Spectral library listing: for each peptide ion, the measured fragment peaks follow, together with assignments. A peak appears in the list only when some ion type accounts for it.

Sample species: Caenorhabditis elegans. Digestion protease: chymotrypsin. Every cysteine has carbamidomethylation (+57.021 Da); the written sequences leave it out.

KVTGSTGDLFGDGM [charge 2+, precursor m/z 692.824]
150.058 866 y1
159.077 324 TG internal
173.056 225 GD internal
173.129 180 VT-28 internal
201.124 193 VT internal
205.097 185 FG internal
207.080 999 y2
228.170 83 b2
230.077 201 GDG internal
274.104 146 TGD internal
304.097 201 y3-18
320.125 271 FGD internal
322.107 97 y3
329.219 133 b3
361.118 622 y4-18
377.146 125 FGDG internal
379.130 84 y4
433.210 99 GDLF internal
445.277 88 a5
473.273 117 b5
508.187 164 y5-18
526.199 170 y5
728.358 110 b8-18
746.370 983 b8
831.460 448 a9
841.445 260 b9-18
859.455 935 b9
978.526 157 a10
988.517 84 b10-18
1006.522 261 b10
1063.545 70 b11
1178.568 228 b12
Estimated probability: 0.99